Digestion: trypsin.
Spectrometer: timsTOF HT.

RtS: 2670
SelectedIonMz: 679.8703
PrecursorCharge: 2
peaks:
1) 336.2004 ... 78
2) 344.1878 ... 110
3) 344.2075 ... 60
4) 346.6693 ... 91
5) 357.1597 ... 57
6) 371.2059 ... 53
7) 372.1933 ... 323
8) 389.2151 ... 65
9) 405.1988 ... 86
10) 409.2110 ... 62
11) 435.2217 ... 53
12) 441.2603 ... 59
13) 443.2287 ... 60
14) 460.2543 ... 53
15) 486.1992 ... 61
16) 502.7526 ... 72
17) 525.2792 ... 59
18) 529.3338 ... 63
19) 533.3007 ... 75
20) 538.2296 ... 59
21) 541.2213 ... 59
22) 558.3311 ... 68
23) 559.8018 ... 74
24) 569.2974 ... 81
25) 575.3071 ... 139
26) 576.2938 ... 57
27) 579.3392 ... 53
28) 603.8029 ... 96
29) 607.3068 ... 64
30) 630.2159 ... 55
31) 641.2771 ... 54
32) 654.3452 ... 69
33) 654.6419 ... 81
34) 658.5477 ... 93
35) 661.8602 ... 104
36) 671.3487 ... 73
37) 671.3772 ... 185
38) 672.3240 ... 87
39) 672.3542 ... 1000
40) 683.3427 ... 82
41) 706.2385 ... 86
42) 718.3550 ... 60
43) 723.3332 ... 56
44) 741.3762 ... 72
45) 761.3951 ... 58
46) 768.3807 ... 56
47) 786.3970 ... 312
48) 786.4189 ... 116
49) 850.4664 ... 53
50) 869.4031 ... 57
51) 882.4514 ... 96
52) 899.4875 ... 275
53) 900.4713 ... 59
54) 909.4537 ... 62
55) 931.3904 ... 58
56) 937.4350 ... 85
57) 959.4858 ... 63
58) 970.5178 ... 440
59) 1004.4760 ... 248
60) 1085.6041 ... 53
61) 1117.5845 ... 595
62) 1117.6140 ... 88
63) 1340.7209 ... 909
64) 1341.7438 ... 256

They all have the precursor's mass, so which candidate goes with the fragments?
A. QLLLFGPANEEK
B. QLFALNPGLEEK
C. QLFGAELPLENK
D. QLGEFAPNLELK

It is B, QLFALNPGLEEK. Matched b and y fragment ions: 3 for A, 9 for B, 3 for C and 2 for D.

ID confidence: high, 99%
Peak labels: 371.2059: b3-18 | 372.1933: b3-17 | 389.2151: b3 | 405.1988: y3 | 443.2287: b4-17 | 460.2543: b4 | 575.3071: y5 | 654.3452: y6-18 | 671.3487: precursor-17(2+) | 672.3542: y6 | 768.3807: y7-18 | 786.3970: y7 | 882.4514: y8-17 | 899.4875: y8 | 970.5178: y9 | 1117.5845: y10